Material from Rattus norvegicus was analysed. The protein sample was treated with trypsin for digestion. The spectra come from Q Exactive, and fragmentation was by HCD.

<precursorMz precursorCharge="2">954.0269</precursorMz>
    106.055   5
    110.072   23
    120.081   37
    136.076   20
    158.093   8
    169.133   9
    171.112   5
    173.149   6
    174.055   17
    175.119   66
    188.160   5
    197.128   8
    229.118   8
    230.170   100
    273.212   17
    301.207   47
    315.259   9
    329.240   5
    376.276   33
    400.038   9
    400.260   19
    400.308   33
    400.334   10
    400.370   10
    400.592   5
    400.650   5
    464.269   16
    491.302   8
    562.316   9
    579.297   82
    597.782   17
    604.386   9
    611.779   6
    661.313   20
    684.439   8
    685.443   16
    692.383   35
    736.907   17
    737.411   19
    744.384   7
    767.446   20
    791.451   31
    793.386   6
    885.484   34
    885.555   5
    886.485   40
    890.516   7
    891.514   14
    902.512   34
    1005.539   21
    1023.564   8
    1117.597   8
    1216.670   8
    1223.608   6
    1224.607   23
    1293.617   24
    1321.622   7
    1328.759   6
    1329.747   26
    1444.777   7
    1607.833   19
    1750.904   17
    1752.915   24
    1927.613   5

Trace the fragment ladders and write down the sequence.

Precursor m/z = 954.0269, charge = 2+, neutral mass = 1906.039 Da.

With water plus a proton (19.018) as the starting point, the y ladder from the C-terminus reads:
y1 175.119: +156.101 = R
y ion 684.439: +509.320 = a gap (residues unknown)
y ion 902.512: +218.073 = possibly A + M(+15.99), or M + S (order not shown)
y ion 1328.759: +426.247 = a gap (residues unknown)
From the last y ion to the whole peptide (MH+): 578.29 = possibly W + Y, after taking off the terminal +229.16 (order not shown)

b ladder (N-terminus first), start = proton (1.007):
b1 301.207: +300.200 = A with the terminal +229.16
b2 464.269: +163.062 = Y
b3 579.297: +115.028 = D
b4 692.383: +113.086 = L/I
b5 791.451: +99.068 = V
b6 890.516: +99.065 = V
b7 1005.539: +115.023 = D
b ion 1223.608: +218.069 = possibly A + M(+15.99), or M + S (order not shown)

The steps fix (tmt)-AYDLVVD<gap 218.069><gap 509.320>R, where a mass stands for residues that they leave open. Leu and Ile weigh the same, so both are written L.

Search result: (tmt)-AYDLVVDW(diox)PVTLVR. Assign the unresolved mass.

218.069 Da is W(diox), whose residues add up to 218.069.
509.320 Da is PVTLV, whose residues add up to 509.321.
Calculated mass 1906.040 Da; observed 1906.039 Da.

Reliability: 90%
What each peak is: 136.08 = imm(Y), 158.09 = y1-NH3, 175.12 = y1, 230.17 = whole tag, 273.21 = a1, 301.21 = b1, 464.27 = b2, 579.30 = b3, 684.44 = y6, 692.38 = b4, 791.45 = b5, 885.48 = y7-NH3, 890.52 = b6, 902.51 = y7, 1005.54 = b7, 1223.61 = b8, 1328.76 = y11